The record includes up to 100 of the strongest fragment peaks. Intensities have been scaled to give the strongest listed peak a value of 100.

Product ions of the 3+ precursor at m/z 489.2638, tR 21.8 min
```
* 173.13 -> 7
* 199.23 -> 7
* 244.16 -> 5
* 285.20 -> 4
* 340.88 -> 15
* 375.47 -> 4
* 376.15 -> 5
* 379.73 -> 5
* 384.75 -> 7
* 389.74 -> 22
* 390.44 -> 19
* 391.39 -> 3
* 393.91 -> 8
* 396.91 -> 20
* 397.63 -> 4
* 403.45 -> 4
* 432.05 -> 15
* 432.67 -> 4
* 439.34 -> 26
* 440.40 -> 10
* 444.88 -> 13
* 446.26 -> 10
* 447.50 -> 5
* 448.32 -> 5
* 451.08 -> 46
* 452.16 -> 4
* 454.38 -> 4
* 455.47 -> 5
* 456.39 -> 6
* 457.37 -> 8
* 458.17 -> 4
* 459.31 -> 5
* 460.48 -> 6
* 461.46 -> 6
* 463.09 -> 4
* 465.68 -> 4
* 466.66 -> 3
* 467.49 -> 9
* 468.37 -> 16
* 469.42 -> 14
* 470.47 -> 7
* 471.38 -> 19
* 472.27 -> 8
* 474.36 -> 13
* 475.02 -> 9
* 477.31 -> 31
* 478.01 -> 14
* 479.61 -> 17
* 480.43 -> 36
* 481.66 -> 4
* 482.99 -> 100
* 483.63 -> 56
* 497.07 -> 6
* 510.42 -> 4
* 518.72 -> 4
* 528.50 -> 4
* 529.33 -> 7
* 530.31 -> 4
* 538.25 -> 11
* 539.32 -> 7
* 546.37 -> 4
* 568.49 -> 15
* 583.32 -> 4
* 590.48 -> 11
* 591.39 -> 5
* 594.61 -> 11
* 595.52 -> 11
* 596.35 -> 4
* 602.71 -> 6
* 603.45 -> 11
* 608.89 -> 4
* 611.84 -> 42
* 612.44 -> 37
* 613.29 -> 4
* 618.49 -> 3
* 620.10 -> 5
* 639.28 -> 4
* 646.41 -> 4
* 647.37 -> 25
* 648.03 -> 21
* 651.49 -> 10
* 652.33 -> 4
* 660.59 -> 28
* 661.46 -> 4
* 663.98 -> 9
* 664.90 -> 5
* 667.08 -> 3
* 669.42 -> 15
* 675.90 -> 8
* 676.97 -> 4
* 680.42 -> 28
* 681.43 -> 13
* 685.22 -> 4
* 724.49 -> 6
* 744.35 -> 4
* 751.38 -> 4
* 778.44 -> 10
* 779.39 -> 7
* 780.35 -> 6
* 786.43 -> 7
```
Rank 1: DGASVRVTPHGLEK
Certainty: 99%
Close rivals: none in contention
Formula: C62H104N20O21
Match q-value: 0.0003
Precursor neutral mass: 1464.770 Da
Fragment matches: y4 = 446.26, y5 = 583.32, y6 = 680.42, y10++ = 568.49, y11++ = 611.84, y12++ = 647.37, y13++ = 675.90, y13+++ = 451.08, b2 = 173.13, b3 = 244.16, b8 = 786.43, b8++ = 393.91, b13++ = 660.59, b13-H2O++ = 651.49, prec-H2O+++ = 483.63, y6 M+1 = 681.43

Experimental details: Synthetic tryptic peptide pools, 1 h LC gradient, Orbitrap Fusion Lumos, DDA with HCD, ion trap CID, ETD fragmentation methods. The sample: run type: standard; material: synthetic tryptic peptide pool. Peptides were fragmented with CID. Fragment masses are of low resolution, good to about 0.5 m/z. Origin: chemical peptide synthesis.